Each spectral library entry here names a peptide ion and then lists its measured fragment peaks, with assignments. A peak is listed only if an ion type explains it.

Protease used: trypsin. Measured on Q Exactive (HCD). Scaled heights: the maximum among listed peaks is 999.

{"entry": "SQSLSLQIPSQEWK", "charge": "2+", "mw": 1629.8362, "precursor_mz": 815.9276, "ms2": [[101.071,89,"immonium Q"],[129.103,167,"y1-H2O"],[147.113,148,"y1"],[216.099,422,"b2"],[285.119,261,"b3-H2O"],[303.130,188,"b3"],[333.190,81,"y2"],[398.203,126,"b4-H2O"],[442.189,130,"internal PSQE"],[485.235,69,"b5-H2O"],[628.271,149,"internal PSQEW"],[774.379,999,"y6"],[887.462,304,"y7"],[998.502,137,"y8-NH3"],[1015.519,172,"y8"],[1215.637,245,"y10"],[1415.742,286,"y12"]]}
Confidence in the match: 99%

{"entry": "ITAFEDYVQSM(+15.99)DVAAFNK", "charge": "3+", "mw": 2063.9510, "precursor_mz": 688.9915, "ms2": [[101.071,385,"immonium Q"],[120.081,644,"immonium F"],[129.102,406,"y1-H2O"],[130.087,126,"y1-NH3"],[136.076,712,"immonium Y"],[147.113,274,"y1"],[171.113,193,"internal VA"],[173.092,114,"internal TA"],[187.144,673,"a2"],[191.118,252,"internal AF-CO"],[197.129,597,"b2-H2O"],[215.139,551,"b2"],[219.113,260,"internal AF"],[228.135,138,"internal VQ"],[235.076,146,"internal SM(+15.99)"],[244.129,154,"y2-NH3"],[251.104,106,"internal DY-CO"],[261.156,658,"y2"],[268.166,415,"b3-H2O"],[277.119,203,"internal FE"],[279.096,143,"internal DY"],[350.099,180,"internal SM(+15.99)D"],[392.145,325,"internal FED"],[408.141,123,"internal EDY"],[408.225,522,"y3"],[463.183,199,"internal AFED"],[479.262,529,"y4"],[550.300,999,"y5"],[554.760,252,"y10-H2O++"],[649.369,355,"y6"],[659.306,111,"b6-H2O"],[677.315,327,"b6"],[764.396,653,"y7"],[812.384,126,"a7"],[822.362,177,"b7-H2O"],[840.380,380,"b7"],[847.429,155,"y8-CH4SO"],[911.429,279,"y8"],[934.461,447,"y9-CH4SO"],[939.448,123,"b8"],[998.462,687,"y9"],[1062.522,162,"y10-CH4SO"],[1108.520,113,"y10-H2O"],[1109.498,300,"y10-NH3"],[1126.518,350,"y10"],[1225.595,128,"y11"]]}
Confidence in the match: 99%